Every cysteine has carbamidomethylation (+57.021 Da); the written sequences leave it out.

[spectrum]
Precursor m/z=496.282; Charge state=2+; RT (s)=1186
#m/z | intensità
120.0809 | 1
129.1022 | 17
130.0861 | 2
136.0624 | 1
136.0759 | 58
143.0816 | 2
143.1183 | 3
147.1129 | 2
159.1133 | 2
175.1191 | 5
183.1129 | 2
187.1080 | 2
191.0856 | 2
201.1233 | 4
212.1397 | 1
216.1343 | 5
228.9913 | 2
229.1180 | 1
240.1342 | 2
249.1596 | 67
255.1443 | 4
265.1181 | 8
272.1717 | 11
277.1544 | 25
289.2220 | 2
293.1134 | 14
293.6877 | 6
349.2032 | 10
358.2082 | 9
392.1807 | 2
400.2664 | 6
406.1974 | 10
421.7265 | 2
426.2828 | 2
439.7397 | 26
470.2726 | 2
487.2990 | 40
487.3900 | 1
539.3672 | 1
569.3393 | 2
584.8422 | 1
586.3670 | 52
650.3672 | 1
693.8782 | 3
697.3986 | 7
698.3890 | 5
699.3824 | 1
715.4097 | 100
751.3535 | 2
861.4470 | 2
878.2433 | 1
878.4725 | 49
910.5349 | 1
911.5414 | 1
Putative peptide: IYEVSKPR [firm, 99%]
Elemental formula: C45H74N12O13
Theoretical neutral mass: 990.5498 Da
Matched intensity: 90%
Bonds covered: 7 of 7
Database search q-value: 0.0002
Measured neutral mass: 990.549 Da
Fragment ions:
715.4097: y_6
249.1596: a_2
136.0759: Y immonium
586.3670: y_5
878.4725: y_7
487.2990: y_4
439.7397: y_7 2+
277.1544: b_2
293.1134: int. YE
272.1717: y_2
406.1974: b_3
349.2032: y_6-H2O 2+
358.2082: y_6 2+
265.1181: int. YE-CO
697.3986: y_6-H2O
400.2664: y_3
293.6877: y_5 2+
698.3890: y_6-NH3
216.1343: int. SK
175.1191: y_1
255.1443: y_2-NH3
201.1233: int. EV-CO
159.1133: int. VS-CO
861.4470: y_7-NH3
187.1080: int. VS
392.1807: int. YEV
470.2726: y_4-NH3
569.3393: y_5-NH3
229.1180: int. EV

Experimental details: Sample details: organism: Metallosphaera javensis; material: whole cells; treatment: none (host monoculture). Protease for the digest: trypsin. MS/MS on Orbitrap Exploris 480, fragmentation by HCD.